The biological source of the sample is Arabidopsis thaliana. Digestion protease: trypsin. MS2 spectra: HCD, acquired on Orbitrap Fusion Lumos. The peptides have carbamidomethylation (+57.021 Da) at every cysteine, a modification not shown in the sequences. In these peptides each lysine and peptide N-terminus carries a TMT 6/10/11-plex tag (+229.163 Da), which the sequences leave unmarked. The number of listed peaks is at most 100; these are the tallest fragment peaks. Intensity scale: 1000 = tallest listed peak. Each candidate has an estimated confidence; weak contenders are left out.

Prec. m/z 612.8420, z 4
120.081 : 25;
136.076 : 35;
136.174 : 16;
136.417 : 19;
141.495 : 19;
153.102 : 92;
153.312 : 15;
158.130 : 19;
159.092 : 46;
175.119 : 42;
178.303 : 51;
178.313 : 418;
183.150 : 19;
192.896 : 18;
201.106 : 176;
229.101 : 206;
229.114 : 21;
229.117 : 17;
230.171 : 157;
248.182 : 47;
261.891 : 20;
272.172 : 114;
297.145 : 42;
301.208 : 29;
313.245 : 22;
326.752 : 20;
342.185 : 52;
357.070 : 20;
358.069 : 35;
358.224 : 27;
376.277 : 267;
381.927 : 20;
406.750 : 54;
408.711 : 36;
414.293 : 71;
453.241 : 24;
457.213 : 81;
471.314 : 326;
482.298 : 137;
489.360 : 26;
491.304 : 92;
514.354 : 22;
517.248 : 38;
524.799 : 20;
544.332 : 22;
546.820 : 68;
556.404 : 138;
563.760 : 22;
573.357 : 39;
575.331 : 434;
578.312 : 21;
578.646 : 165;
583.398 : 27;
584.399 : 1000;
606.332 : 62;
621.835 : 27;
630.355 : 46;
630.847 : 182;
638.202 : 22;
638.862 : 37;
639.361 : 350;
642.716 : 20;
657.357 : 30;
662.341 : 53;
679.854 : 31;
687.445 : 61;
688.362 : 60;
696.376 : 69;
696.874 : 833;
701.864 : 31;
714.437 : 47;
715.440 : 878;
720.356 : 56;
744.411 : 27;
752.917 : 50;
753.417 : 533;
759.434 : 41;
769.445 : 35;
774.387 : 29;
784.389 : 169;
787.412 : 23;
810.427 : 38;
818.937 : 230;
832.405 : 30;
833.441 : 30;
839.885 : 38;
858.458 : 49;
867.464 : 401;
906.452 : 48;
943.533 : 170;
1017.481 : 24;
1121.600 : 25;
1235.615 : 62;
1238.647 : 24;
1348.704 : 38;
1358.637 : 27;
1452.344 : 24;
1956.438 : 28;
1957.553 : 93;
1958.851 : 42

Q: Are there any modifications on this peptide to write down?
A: No modifications to list.

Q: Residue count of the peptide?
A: 16 residues.

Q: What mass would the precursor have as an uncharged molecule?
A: 2447.339 Da, obtained as 4 × (m/z − 1.00728).

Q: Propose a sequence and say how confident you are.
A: AIGLMPMIDQGEKDDK (confident, 99%)

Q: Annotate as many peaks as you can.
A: 201.106 MP-28 internal, 229.101 MP internal, 229.117 ID internal, 230.171 whole tag, 301.208 b_1, 342.185 LMP internal, 376.277 y_1, 414.293 b_2, 457.213 PMID internal, 471.314 b_3, 482.298 y_4^2, 491.304 y_2, 544.332 GEK internal, 546.820 y_5^2, 556.404 a_4, 575.331 y_6^2, 578.646 y_11^3, 584.399 b_4, 606.332 y_3, 630.355 y_7-18^2, 630.847 y_7-17^2, 639.361 y_7^2, 687.445 a_5, 688.362 y_8-17^2, 696.874 y_8^2, 715.440 b_5, 744.411 y_9-18^2, 753.417 y_9^2, 810.427 y_10-17^2, 818.937 y_10^2, 858.458 y_11-18^2, 867.464 y_11^2, 943.533 b_7

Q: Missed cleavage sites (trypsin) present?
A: The peptide has 1, after K13.